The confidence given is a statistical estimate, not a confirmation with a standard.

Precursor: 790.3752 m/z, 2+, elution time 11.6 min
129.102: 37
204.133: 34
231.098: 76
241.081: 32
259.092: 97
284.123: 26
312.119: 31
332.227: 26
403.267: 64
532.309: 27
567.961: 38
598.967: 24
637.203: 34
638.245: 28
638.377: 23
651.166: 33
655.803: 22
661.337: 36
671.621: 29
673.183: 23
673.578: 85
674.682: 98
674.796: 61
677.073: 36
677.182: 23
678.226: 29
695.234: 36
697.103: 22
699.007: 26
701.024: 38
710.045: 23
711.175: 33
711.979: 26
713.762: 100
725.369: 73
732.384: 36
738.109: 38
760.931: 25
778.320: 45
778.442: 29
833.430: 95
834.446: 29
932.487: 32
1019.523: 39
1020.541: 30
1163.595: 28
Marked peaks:
- y2 +K(cam)K, 332.227
- y3 +A, 403.267
- y4 +E, 532.309
- y6 +AE, 732.384
- y7 +T, 833.430
- y8 +V, 932.487
- y9 +S, 1019.523
- y11 +GS, 1163.595
- y13++ +AS, 661.337
- b2 +EE, 259.092
- y1-H2O, 129.102
- b2-H2O, 241.081
- b3-H2O, 312.119
- a2, 231.098
Proposed peptides:
1. EEASGSSVTAEEAK(cam)K [65%]
2. EEASGSSVTAEEAKK(cam) [5%]
3. something else [30%]
The doubt is over which residue is modified.

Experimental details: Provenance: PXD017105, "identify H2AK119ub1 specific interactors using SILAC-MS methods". organism=Homo sapiens. Recorded for this sample: strain: HEK293T; material: nuclear extract pull-down; extract: mononucleosome pull-down, in-gel digest; bait: H2AK119ub1 mononucleosome and unmodified H2A mononucleosome mixed. The digesting enzyme was trypsin. The measurements used Q Exactive as the mass spectrometer and HCD for fragmentation.